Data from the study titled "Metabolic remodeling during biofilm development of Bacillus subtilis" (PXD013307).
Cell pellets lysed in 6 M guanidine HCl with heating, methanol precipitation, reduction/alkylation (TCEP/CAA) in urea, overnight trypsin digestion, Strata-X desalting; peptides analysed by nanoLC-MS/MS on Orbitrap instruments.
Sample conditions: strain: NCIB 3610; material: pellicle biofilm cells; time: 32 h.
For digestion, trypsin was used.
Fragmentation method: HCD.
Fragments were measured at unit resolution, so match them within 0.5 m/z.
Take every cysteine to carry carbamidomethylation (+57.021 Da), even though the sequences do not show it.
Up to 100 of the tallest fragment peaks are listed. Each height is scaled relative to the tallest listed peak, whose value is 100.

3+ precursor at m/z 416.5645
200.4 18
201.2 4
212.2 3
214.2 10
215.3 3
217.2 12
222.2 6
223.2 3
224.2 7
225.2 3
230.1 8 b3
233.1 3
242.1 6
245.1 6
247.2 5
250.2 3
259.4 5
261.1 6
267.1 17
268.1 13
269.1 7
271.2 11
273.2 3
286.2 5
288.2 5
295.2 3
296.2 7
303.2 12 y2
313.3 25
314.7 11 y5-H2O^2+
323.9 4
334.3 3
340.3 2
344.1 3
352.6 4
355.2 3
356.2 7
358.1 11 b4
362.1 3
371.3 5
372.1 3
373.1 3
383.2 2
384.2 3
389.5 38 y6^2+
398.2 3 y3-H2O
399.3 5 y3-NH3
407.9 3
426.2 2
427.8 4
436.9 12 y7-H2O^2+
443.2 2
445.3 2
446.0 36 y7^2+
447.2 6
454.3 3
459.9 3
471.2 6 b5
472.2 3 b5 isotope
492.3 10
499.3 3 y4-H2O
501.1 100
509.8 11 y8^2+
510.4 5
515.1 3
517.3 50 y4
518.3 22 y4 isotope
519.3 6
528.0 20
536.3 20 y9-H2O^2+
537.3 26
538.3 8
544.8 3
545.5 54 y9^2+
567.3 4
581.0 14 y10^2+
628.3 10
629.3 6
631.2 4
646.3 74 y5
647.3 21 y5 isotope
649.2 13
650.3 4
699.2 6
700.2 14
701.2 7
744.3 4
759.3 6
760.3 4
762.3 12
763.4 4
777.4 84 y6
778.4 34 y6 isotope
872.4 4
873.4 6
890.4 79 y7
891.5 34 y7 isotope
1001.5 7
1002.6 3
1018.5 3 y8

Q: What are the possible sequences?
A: SAAQLMETIRK
Confidence: 0.99
Runners-up: nothing close

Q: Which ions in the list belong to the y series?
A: y2, y4, y5, y6, y7, y8, y9 and y10.

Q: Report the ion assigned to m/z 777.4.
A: That's y6 at m/z 777.4, in other words the last 6 residues (METIRK), charge 1+.

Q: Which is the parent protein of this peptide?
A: Dihydroxy-acid dehydratase (ilvD, P51785), residues 235 to 245.